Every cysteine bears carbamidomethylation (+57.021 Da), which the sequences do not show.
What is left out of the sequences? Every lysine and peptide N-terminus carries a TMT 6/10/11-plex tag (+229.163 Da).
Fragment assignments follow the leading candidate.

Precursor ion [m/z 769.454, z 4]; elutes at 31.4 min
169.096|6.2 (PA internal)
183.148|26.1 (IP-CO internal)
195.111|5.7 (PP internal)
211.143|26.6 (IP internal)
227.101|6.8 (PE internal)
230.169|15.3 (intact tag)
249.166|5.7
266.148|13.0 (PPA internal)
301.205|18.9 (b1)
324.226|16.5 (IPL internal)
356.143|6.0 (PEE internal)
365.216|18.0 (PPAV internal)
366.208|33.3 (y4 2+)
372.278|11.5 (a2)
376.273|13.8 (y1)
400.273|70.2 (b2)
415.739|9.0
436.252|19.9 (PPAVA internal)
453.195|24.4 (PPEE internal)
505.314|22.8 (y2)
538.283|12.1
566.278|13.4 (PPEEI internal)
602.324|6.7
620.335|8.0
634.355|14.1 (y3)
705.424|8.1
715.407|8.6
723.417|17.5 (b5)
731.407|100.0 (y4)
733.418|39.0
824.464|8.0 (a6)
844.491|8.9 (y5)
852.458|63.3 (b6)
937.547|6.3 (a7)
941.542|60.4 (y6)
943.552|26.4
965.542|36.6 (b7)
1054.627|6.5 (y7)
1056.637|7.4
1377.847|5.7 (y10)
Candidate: AVPPEEIPPAVAPSIPLLLPLPEEK, 0.99
Molecular formula: C140[13C]8H242N28[15N]2O39
Theoretical neutral mass: 3073.8085 Da
Share of listed intensity explained: 84%
Backbone bonds with an ion: 13 of 24
Measured neutral mass: 3073.787 Da

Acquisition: Cleavage enzyme: trypsin. Ion dissociation was performed by HCD.